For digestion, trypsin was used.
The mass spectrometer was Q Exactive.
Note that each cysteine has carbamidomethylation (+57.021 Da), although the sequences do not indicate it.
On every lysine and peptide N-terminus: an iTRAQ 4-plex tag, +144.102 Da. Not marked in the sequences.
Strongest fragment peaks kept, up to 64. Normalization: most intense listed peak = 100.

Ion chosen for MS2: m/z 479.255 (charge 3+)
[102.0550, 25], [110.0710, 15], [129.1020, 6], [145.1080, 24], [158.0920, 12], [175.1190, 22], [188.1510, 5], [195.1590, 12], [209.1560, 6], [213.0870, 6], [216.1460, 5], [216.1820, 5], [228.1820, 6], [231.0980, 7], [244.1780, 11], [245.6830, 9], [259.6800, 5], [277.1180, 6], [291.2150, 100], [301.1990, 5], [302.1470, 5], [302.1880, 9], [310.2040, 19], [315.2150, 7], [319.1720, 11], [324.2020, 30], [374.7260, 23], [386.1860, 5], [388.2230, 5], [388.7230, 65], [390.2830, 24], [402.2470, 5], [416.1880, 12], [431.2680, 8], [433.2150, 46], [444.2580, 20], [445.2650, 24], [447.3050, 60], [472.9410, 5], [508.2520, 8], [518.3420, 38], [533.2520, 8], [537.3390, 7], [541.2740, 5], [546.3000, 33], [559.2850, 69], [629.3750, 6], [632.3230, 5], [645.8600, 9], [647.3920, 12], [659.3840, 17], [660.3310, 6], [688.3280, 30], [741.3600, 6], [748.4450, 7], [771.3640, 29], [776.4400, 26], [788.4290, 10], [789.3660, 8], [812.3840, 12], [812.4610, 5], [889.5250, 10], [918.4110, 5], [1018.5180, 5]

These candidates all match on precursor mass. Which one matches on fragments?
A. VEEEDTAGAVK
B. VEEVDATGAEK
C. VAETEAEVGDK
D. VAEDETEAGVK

Candidate D.

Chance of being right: 99%
Labelled peaks: y1 = 291.2150, b4 = 559.2850, y3 = 447.3050, y4 = 518.3420, b5 = 688.3280, b6-H2O = 771.3640, imm(E) = 102.0550, y2 = 390.2830, cleaved tag = 145.1080, b3 = 444.2580, b1 = 244.1780, int ET = 231.0980, b2 = 315.2150, y5-H2O = 629.3750, a5 = 660.3310, int ET-H2O = 213.0870, a1 = 216.1820, b4-H2O = 541.2740, b7 = 918.4110